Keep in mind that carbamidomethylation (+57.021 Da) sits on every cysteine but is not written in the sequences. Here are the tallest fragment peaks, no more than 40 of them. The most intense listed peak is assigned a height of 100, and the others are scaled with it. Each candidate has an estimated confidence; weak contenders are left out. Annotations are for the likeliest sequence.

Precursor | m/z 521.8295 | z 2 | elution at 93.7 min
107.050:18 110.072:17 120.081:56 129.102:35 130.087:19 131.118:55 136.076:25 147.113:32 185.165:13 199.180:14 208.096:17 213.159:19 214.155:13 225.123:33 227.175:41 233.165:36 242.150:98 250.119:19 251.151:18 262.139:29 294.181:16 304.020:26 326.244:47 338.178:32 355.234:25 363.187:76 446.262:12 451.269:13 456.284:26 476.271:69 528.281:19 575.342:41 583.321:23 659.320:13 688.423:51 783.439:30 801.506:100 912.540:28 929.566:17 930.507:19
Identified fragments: 129.102 [y1-H2O], 130.087 [y1-NH3], 147.113 [y1], 185.165 [internal LV-CO], 199.180 [internal LL-CO], 213.159 [internal LV], 214.155 [a2], 225.123 [b2-NH3], 227.175 [internal LL], 242.150 [b2], 262.139 [y2], 326.244 [internal LLV], 355.234 [b3], 363.187 [y3], 456.284 [y8-H2O^2], 476.271 [y4], 575.342 [y5], 688.423 [y6], 801.506 [y7], 912.540 [y8-NH3], 929.566 [y8]
Best match: IQLLVITDK
Confidence: 99%
Mods: none | Calculated monoisotopic mass: 1041.6434 Da | Precursor error: +1.0 ppm | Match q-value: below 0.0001 | Species: Helicobacter cinaedi | Observed mass: 1041.644 Da

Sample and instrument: The sample derives from Helicobacter cinaedi CCUG 18818 = ATCC BAA-847. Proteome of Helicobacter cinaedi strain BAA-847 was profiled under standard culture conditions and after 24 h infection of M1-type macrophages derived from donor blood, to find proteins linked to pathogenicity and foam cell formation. The enzyme used for digestion was trypsin. The measurements were made on Q Exactive HF.